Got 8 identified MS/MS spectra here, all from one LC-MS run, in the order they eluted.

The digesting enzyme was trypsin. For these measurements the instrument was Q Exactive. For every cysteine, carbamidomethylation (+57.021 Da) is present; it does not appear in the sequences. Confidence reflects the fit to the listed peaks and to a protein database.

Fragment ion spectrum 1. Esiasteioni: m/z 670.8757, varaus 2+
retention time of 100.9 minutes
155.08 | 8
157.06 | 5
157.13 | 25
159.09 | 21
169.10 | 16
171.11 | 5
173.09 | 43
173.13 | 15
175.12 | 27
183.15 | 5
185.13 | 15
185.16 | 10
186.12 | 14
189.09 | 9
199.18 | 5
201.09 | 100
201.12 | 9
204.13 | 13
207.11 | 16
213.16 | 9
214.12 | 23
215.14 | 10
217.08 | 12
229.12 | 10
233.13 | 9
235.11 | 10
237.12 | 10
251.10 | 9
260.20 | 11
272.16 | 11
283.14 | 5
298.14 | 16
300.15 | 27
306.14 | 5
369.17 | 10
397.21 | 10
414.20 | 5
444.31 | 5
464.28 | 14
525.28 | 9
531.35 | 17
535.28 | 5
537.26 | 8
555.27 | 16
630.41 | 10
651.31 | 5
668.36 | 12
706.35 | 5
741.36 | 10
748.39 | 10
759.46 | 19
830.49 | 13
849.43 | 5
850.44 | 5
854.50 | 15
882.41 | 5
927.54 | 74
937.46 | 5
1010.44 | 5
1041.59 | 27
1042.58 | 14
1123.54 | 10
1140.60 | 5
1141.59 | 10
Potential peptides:
#1 AEVNPAEVSAILK | 99%
Modifications: none
Interpreted peaks:
155.08 | 8 ?
157.06 | 5 ?
157.13 | 25 AI-CO internal
159.09 | 21 ?
169.10 | 16 PA internal
171.11 | 5 ?
173.09 | 43 a2+
173.13 | 15 ?
175.12 | 27 ?
183.15 | 5 ?
185.13 | 15 AI internal
185.16 | 10 ?
186.12 | 14 VN-CO internal
189.09 | 9 ?
199.18 | 5 ?
201.09 | 100 b2+
201.12 | 9 EV-CO internal
204.13 | 13 ?
207.11 | 16 ?
213.16 | 9 ?
214.12 | 23 VN internal
215.14 | 10 ?
217.08 | 12 ?
229.12 | 10 EV internal
233.13 | 9 ?
235.11 | 10 ?
237.12 | 10 ?
251.10 | 9 ?
260.20 | 11 y2+
272.16 | 11 a3+
283.14 | 5 ?
298.14 | 16 PAE internal
300.15 | 27 b3+
306.14 | 5 ?
369.17 | 10 ?
397.21 | 10 PAEV internal
414.20 | 5 b4+
444.31 | 5 y4+
464.28 | 14 y9++
525.28 | 9 ?
531.35 | 17 y5+
535.28 | 5 ?
537.26 | 8 ?
555.27 | 16 PAEVSA internal
630.41 | 10 y6+
651.31 | 5 ?
668.36 | 12 ?
706.35 | 5 ?
741.36 | 10 ?
748.39 | 10 ?
759.46 | 19 y7+
830.49 | 13 y8+
849.43 | 5 ?
850.44 | 5 ?
854.50 | 15 ?
882.41 | 5 ?
927.54 | 74 y9+
937.46 | 5 ?
1010.44 | 5 ?
1041.59 | 27 y10+
1042.58 | 14 ?
1123.54 | 10 ?
1140.60 | 5 ?
1141.59 | 10 ?

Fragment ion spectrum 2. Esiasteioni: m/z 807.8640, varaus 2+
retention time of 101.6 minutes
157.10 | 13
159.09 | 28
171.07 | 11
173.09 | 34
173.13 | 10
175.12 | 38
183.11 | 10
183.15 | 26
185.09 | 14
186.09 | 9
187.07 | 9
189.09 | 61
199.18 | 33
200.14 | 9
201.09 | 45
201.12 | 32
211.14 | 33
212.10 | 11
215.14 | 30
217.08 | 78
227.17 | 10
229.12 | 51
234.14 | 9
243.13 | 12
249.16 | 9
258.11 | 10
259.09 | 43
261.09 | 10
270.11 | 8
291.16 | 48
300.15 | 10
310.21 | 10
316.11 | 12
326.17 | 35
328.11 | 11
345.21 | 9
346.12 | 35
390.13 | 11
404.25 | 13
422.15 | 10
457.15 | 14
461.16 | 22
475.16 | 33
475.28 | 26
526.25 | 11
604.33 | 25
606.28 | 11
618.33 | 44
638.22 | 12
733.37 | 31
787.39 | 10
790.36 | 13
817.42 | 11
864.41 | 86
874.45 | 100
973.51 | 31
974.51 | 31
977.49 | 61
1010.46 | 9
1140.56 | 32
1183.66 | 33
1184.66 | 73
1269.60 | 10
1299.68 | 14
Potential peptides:
#1 SEEEYIMEEAIGSK | 99%
Modifications: none
Interpreted peaks:
157.10 | 13 ?
159.09 | 28 ?
171.07 | 11 ?
173.09 | 34 ?
173.13 | 10 ?
175.12 | 38 ?
183.11 | 10 ?
183.15 | 26 ?
185.09 | 14 ?
186.09 | 9 ?
187.07 | 9 ?
189.09 | 61 a2+
199.18 | 33 ?
200.14 | 9 ?
201.09 | 45 ?
201.12 | 32 ?
211.14 | 33 ?
212.10 | 11 ?
215.14 | 30 ?
217.08 | 78 b2+
227.17 | 10 ?
229.12 | 51 ?
234.14 | 9 y2+
243.13 | 12 ?
249.16 | 9 ?
258.11 | 10 ?
259.09 | 43 ?
261.09 | 10 ?
270.11 | 8 ?
291.16 | 48 y3+
300.15 | 10 ?
310.21 | 10 ?
316.11 | 12 ?
326.17 | 35 ?
328.11 | 11 b3-H2O+
345.21 | 9 ?
346.12 | 35 b3+
390.13 | 11 MEE internal
404.25 | 13 y4+
422.15 | 10 EEY internal
457.15 | 14 b4-H2O+
461.16 | 22 MEEA internal
475.16 | 33 b4+
475.28 | 26 y5+
526.25 | 11 ?
604.33 | 25 y6+
606.28 | 11 ?
618.33 | 44 ?
638.22 | 12 b5+
733.37 | 31 y7+
787.39 | 10 ?
790.36 | 13 ?
817.42 | 11 ?
864.41 | 86 y8+
874.45 | 100 ?
973.51 | 31 ?
974.51 | 31 ?
977.49 | 61 y9+
1010.46 | 9 ?
1140.56 | 32 y10+
1183.66 | 33 ?
1184.66 | 73 ?
1269.60 | 10 y11+
1299.68 | 14 ?
Likely also present: AEIDPLVGAQPFQAR (2+, m/z 806.43): y1+ 175.12, b2+ 201.09, b5+ 526.25, y5+ 618.33, y8+ 874.45, y9+ 973.51, y11+ 1183.66

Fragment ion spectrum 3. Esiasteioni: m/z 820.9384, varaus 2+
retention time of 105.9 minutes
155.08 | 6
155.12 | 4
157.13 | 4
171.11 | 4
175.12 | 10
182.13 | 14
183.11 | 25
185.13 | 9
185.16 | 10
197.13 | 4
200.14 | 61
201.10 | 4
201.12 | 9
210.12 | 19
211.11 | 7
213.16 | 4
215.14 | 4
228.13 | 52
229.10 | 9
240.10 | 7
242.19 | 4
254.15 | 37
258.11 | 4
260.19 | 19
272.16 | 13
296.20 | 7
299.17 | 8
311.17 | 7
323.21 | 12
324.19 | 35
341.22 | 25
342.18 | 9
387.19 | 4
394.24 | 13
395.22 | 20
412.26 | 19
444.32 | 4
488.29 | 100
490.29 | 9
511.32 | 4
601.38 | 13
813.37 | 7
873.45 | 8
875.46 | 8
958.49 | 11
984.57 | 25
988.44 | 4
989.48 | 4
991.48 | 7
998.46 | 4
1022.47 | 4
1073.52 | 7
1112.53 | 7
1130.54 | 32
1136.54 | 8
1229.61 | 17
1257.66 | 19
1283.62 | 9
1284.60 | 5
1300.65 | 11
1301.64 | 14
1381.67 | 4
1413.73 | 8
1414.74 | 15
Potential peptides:
#1 QVIAVGDGANDIPMLK | 99%
Modifications: none
Interpreted peaks:
155.08 | 6 ?
155.12 | 4 ?
157.13 | 4 IA-CO internal
171.11 | 4 AV internal
175.12 | 10 ?
182.13 | 14 ?
183.11 | 25 ?
185.13 | 9 IA internal
185.16 | 10 VI-CO internal
197.13 | 4 ?
200.14 | 61 a2+
201.10 | 4 PM-CO internal
201.12 | 9 ?
210.12 | 19 b2-H2O+
211.11 | 7 b2-NH3+
213.16 | 4 VI internal
215.14 | 4 ?
228.13 | 52 b2+
229.10 | 9 PM internal
240.10 | 7 ?
242.19 | 4 y2-H2O+
254.15 | 37 ?
258.11 | 4 ?
260.19 | 19 y2+
272.16 | 13 ?
296.20 | 7 ?
299.17 | 8 ?
311.17 | 7 ?
323.21 | 12 b3-H2O+
324.19 | 35 b3-NH3+
341.22 | 25 b3+
342.18 | 9 IPM internal
387.19 | 4 ?
394.24 | 13 b4-H2O+
395.22 | 20 b4-NH3+
412.26 | 19 b4+
444.32 | 4 ?
488.29 | 100 y4+
490.29 | 9 ?
511.32 | 4 b5+
601.38 | 13 y5+
813.37 | 7 ?
873.45 | 8 ?
875.46 | 8 ?
958.49 | 11 y9+
984.57 | 25 ?
988.44 | 4 ?
989.48 | 4 ?
991.48 | 7 ?
998.46 | 4 ?
1022.47 | 4 b11-H2O+
1073.52 | 7 y10+
1112.53 | 7 y11-H2O+
1130.54 | 32 y11+
1136.54 | 8 b12-NH3+
1229.61 | 17 y12+
1257.66 | 19 ?
1283.62 | 9 y13-NH3+
1284.60 | 5 ?
1300.65 | 11 y13+
1301.64 | 14 ?
1381.67 | 4 b14+
1413.73 | 8 y14+
1414.74 | 15 ?

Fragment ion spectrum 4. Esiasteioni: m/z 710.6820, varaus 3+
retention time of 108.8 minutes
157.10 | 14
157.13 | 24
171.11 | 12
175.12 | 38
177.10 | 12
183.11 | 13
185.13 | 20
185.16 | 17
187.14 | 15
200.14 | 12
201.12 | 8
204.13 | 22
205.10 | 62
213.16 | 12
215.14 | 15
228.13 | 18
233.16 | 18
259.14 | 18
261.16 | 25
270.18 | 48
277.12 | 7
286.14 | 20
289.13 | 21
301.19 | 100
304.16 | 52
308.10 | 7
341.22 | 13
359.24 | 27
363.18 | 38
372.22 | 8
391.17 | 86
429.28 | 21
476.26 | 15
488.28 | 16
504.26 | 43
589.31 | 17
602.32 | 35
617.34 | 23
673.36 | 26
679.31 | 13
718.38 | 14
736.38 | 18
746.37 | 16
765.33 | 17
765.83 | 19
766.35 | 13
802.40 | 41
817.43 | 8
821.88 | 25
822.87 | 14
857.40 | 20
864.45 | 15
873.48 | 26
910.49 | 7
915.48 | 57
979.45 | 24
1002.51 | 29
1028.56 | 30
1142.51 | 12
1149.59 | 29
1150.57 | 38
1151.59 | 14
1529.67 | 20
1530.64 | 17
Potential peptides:
#1 FAVLGLGDTNYDQFCKPGK | 99%
Modifications: only the fixed ones
Interpreted peaks:
157.10 | 14 ?
157.13 | 24 ?
171.11 | 12 ?
175.12 | 38 ?
177.10 | 12 ?
183.11 | 13 ?
185.13 | 20 ?
185.16 | 17 ?
187.14 | 15 ?
200.14 | 12 ?
201.12 | 8 ?
204.13 | 22 y2+
205.10 | 62 ?
213.16 | 12 ?
215.14 | 15 ?
228.13 | 18 GLG internal
233.16 | 18 ?
259.14 | 18 ?
261.16 | 25 ?
270.18 | 48 VLG internal
277.12 | 7 ?
286.14 | 20 LGD internal
289.13 | 21 ?
301.19 | 100 y3+
304.16 | 52 ?
308.10 | 7 ?
341.22 | 13 AVLG internal
359.24 | 27 ?
363.18 | 38 ?
372.22 | 8 ?
391.17 | 86 ?
429.28 | 21 y4+
476.26 | 15 ?
488.28 | 16 b5+
504.26 | 43 ?
589.31 | 17 y5+
602.32 | 35 ?
617.34 | 23 ?
673.36 | 26 ?
679.31 | 13 y11++
718.38 | 14 ?
736.38 | 18 y6+
746.37 | 16 ?
765.33 | 17 y13++
765.83 | 19 y13++ iso1
766.35 | 13 ?
802.40 | 41 ?
817.43 | 8 ?
821.88 | 25 y14++
822.87 | 14 ?
857.40 | 20 ?
864.45 | 15 y7+
873.48 | 26 ?
910.49 | 7 ?
915.48 | 57 ?
979.45 | 24 y8+
1002.51 | 29 ?
1028.56 | 30 ?
1142.51 | 12 y9+
1149.59 | 29 ?
1150.57 | 38 ?
1151.59 | 14 b11+
1529.67 | 20 y13+
1530.64 | 17 ?

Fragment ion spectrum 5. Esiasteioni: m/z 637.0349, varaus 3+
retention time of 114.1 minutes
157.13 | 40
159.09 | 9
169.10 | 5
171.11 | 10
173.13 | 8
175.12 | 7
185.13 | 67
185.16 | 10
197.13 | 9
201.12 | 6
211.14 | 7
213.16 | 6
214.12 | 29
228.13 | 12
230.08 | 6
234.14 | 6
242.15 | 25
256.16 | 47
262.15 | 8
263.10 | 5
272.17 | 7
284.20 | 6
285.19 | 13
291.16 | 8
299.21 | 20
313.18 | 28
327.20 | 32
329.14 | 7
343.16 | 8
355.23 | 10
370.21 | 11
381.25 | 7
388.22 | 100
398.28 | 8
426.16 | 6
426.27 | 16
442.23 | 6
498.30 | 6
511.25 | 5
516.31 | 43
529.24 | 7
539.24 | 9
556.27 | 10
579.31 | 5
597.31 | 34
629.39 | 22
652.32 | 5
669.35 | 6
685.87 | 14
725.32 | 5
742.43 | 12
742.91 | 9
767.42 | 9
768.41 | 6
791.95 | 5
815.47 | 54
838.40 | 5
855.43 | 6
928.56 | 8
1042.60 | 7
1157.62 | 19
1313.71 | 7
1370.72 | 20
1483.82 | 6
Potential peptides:
#1 LAAAVLGGVDNIWIKPGSK | 99%
Modifications: none
Interpreted peaks:
157.13 | 40 a2+
159.09 | 9 imm(W)
169.10 | 5 ?
171.11 | 10 AV internal
173.13 | 8 ?
175.12 | 7 ?
185.13 | 67 b2+
185.16 | 10 VL-CO internal
197.13 | 9 ?
201.12 | 6 ?
211.14 | 7 ?
213.16 | 6 VL internal
214.12 | 29 AAA internal
228.13 | 12 NI internal
230.08 | 6 DN internal
234.14 | 6 y2+
242.15 | 25 AAV internal
256.16 | 47 b3+
262.15 | 8 ?
263.10 | 5 ?
272.17 | 7 ?
284.20 | 6 AVL internal
285.19 | 13 ?
291.16 | 8 y3+
299.21 | 20 a4+
313.18 | 28 AAAV internal
327.20 | 32 b4+
329.14 | 7 VDN internal
343.16 | 8 DNI internal
355.23 | 10 AAVL internal
370.21 | 11 y4-H2O+
381.25 | 7 ?
388.22 | 100 y4+
398.28 | 8 ?
426.16 | 6 ?
426.27 | 16 b5+
442.23 | 6 VDNI internal
498.30 | 6 y5-H2O+
511.25 | 5 ?
516.31 | 43 y5+
529.24 | 7 DNIW internal
539.24 | 9 ?
556.27 | 10 ?
579.31 | 5 y10++
597.31 | 34 ?
629.39 | 22 y6+
652.32 | 5 ?
669.35 | 6 ?
685.87 | 14 y13++
725.32 | 5 ?
742.43 | 12 ?
742.91 | 9 ?
767.42 | 9 ?
768.41 | 6 ?
791.95 | 5 y15++
815.47 | 54 y7+
838.40 | 5 ?
855.43 | 6 ?
928.56 | 8 y8+
1042.60 | 7 y9+
1157.62 | 19 y10+
1313.71 | 7 y12+
1370.72 | 20 y13+
1483.82 | 6 y14+

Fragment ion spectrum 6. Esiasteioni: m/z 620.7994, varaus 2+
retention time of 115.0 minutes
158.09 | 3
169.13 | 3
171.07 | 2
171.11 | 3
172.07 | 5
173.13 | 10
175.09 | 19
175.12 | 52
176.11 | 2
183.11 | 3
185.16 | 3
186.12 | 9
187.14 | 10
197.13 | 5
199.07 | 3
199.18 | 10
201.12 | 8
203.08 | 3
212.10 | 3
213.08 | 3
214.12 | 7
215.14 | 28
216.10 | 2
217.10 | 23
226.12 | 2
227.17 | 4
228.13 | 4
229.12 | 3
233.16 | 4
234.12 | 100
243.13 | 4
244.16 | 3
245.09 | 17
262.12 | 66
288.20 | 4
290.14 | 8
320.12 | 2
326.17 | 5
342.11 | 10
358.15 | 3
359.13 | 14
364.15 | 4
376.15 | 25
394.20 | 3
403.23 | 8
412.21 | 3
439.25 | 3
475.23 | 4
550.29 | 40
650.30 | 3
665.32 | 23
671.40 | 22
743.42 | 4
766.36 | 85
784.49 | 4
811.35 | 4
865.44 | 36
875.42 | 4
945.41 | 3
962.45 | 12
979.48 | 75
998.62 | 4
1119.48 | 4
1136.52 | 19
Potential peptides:
#1 NFNVTDFIDR | 99%
Modifications: none
Interpreted peaks:
158.09 | 3 y1-NH3+
169.13 | 3 ?
171.07 | 2 ?
171.11 | 3 ?
172.07 | 5 ?
173.13 | 10 VT-CO internal
175.09 | 19 ?
175.12 | 52 y1+
176.11 | 2 ?
183.11 | 3 VT-H2O internal
185.16 | 3 ?
186.12 | 9 NV-CO internal
187.14 | 10 ?
197.13 | 5 ?
199.07 | 3 ?
199.18 | 10 ?
201.12 | 8 VT internal
203.08 | 3 ?
212.10 | 3 ?
213.08 | 3 ?
214.12 | 7 NV internal
215.14 | 28 ?
216.10 | 2 ?
217.10 | 23 ?
226.12 | 2 ?
227.17 | 4 ?
228.13 | 4 ?
229.12 | 3 ID internal
233.16 | 4 ?
234.12 | 100 a2+
243.13 | 4 ?
244.16 | 3 ?
245.09 | 17 b2-NH3+
262.12 | 66 b2+
288.20 | 4 ?
290.14 | 8 y2+
320.12 | 2 ?
326.17 | 5 ?
342.11 | 10 ?
358.15 | 3 b3-H2O+
359.13 | 14 b3-NH3+
364.15 | 4 TDF internal
376.15 | 25 b3+
394.20 | 3 ?
403.23 | 8 y3+
412.21 | 3 ?
439.25 | 3 ?
475.23 | 4 b4+
550.29 | 40 y4+
650.30 | 3 ?
665.32 | 23 y5+
671.40 | 22 ?
743.42 | 4 ?
766.36 | 85 y6+
784.49 | 4 ?
811.35 | 4 ?
865.44 | 36 y7+
875.42 | 4 ?
945.41 | 3 ?
962.45 | 12 y8-NH3+
979.48 | 75 y8+
998.62 | 4 ?
1119.48 | 4 ?
1136.52 | 19 ?

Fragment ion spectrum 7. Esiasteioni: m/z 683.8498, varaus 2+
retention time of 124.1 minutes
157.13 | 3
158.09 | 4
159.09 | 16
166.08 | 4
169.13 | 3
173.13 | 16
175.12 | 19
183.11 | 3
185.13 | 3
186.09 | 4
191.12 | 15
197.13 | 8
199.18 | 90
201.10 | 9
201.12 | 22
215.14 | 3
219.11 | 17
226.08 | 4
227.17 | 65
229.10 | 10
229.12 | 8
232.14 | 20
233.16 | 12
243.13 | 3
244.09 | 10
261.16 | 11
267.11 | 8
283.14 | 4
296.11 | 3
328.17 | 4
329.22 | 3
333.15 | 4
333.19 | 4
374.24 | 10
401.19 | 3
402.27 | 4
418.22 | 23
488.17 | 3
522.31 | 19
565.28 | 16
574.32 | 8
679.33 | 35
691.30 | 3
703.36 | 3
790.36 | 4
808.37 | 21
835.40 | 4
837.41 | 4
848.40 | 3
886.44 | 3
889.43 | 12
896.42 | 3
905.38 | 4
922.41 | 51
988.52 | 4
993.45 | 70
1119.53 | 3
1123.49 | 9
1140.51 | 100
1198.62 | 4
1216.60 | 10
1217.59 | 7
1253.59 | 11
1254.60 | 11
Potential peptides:
#1 ILFAENNFWGR | 99%
Modifications: none
Interpreted peaks:
157.13 | 3 ?
158.09 | 4 y1-NH3+
159.09 | 16 imm(W)
166.08 | 4 ?
169.13 | 3 ?
173.13 | 16 ?
175.12 | 19 y1+
183.11 | 3 ?
185.13 | 3 ?
186.09 | 4 ?
191.12 | 15 FA-CO internal
197.13 | 8 ?
199.18 | 90 a2+
201.10 | 9 ?
201.12 | 22 ?
215.14 | 3 ?
219.11 | 17 FA internal
226.08 | 4 EN-H2O internal
227.17 | 65 b2+
229.10 | 10 ?
229.12 | 8 ?
232.14 | 20 y2+
233.16 | 12 LF-CO internal
243.13 | 3 ?
244.09 | 10 EN internal
261.16 | 11 LF internal
267.11 | 8 ?
283.14 | 4 ?
296.11 | 3 ?
328.17 | 4 ?
329.22 | 3 ?
333.15 | 4 ?
333.19 | 4 ?
374.24 | 10 b3+
401.19 | 3 y3-NH3+
402.27 | 4 ?
418.22 | 23 y3+
488.17 | 3 ?
522.31 | 19 ?
565.28 | 16 y4+
574.32 | 8 b5+
679.33 | 35 y5+
691.30 | 3 ?
703.36 | 3 ?
790.36 | 4 ?
808.37 | 21 ?
835.40 | 4 ?
837.41 | 4 ?
848.40 | 3 ?
886.44 | 3 ?
889.43 | 12 ?
896.42 | 3 ?
905.38 | 4 y7-NH3+
922.41 | 51 y7+
988.52 | 4 ?
993.45 | 70 y8+
1119.53 | 3 ?
1123.49 | 9 y9-NH3+
1140.51 | 100 y9+
1198.62 | 4 ?
1216.60 | 10 ?
1217.59 | 7 ?
1253.59 | 11 y10+
1254.60 | 11 y10+ iso1

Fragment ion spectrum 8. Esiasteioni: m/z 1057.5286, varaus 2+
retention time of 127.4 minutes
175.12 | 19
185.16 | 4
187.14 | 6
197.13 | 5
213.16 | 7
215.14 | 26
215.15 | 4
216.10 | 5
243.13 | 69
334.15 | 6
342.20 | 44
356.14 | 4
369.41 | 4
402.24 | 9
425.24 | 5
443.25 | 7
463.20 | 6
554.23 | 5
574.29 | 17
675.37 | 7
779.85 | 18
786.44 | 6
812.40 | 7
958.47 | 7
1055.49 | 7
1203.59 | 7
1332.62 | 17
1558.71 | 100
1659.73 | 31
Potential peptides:
#1 LEVITPEENMGDIVGDLNR | 99%
Modifications: none
Interpreted peaks:
175.12 | 19 y1+
185.16 | 4 VI-CO internal
187.14 | 6 ?
197.13 | 5 ?
213.16 | 7 VI internal
215.14 | 26 a2+
215.15 | 4 ?
216.10 | 5 ?
243.13 | 69 b2+
334.15 | 6 ?
342.20 | 44 b3+
356.14 | 4 PEE internal
369.41 | 4 ?
402.24 | 9 y3+
425.24 | 5 ?
443.25 | 7 EVIT internal
463.20 | 6 ?
554.23 | 5 ?
574.29 | 17 y5+
675.37 | 7 ?
779.85 | 18 y14++
786.44 | 6 y7+
812.40 | 7 ?
958.47 | 7 ?
1055.49 | 7 ?
1203.59 | 7 ?
1332.62 | 17 y12+
1558.71 | 100 y14+
1659.73 | 31 ?